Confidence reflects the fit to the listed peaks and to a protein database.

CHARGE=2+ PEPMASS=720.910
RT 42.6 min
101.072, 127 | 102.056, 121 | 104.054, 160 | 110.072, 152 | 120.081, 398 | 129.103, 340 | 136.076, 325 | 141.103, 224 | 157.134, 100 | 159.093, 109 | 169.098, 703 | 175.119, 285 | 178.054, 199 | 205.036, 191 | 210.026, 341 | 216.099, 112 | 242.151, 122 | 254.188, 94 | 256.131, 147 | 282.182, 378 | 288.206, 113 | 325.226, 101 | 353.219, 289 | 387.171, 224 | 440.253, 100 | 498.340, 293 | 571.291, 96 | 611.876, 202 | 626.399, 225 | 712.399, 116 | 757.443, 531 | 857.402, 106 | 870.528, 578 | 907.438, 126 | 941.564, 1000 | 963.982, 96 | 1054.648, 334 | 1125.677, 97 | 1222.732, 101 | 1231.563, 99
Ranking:
  MSPAIAIMQPILR - near certain
Mods: none; Molecular formula: C64H113N17O16S2; Monoisotopic mass: 1439.7993 Da; Cleavages seen: 10 of 12; Protein match: Inositol 1,4,5-trisphosphate-gated calcium channel ITPR2 (ITPR2, Q14571); Residues: 1911-1923; Measured neutral mass: 1439.805 Da
Matched peaks:
101.072,Q immonium
104.054,M immonium
141.103,PA-CO internal
169.098,PA internal
175.119,y_1
256.131,SPA internal
282.182,PAI internal
288.206,y_2
353.219,PAIA internal
387.171,b_4
498.340,y_4
571.291,b_6
611.876,y_11++
626.399,y_5
712.399,precursor-NH3++
757.443,y_6
870.528,y_7
941.564,y_8
1054.648,y_9
1125.677,y_10
1222.732,y_11

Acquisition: Organism of origin: Homo sapiens. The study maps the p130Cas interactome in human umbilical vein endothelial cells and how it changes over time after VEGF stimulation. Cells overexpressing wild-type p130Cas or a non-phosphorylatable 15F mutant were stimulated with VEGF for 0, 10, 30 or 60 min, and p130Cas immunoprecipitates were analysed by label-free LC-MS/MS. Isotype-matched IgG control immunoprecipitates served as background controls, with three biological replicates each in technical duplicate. Recorded for this sample: strain: HUVEC; material: endothelial cell lysate immunoprecipitate; treatment: VEGF; time: 60 min; method: nanoLC-MS/MS Q Exactive, label-free DDA. Which fragmentation method? HCD.